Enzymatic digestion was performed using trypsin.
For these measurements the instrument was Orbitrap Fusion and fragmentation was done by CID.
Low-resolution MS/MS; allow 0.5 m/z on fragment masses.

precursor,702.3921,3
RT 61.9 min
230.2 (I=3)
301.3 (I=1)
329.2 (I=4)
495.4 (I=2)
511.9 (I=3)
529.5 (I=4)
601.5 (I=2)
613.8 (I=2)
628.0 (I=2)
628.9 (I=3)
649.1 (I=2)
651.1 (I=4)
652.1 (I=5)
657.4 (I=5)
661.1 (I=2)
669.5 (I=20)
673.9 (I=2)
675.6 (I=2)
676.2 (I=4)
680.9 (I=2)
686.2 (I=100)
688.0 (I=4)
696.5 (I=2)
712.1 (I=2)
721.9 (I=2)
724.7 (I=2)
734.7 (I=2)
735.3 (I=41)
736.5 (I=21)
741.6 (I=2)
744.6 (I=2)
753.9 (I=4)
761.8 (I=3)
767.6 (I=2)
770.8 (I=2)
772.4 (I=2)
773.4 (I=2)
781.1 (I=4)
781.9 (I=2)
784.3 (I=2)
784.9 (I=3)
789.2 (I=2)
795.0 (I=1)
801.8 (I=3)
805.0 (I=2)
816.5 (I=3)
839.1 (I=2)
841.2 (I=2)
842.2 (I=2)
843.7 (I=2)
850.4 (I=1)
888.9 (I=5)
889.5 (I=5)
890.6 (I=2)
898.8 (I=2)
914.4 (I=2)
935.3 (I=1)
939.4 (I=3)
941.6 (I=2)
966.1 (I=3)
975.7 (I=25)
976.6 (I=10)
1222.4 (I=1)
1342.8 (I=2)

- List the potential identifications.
  [TMT6plex]-VTVAGLAGK[TMT6plex]DPVQC[Methylthio]SR 99%

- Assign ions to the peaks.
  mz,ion
735.3,y6
888.9,y15^2
329.2,b1
529.5,b3
657.4,b5
686.2,b10^2
784.3,b12^2
966.1,b15^2
736.5,y6 M+1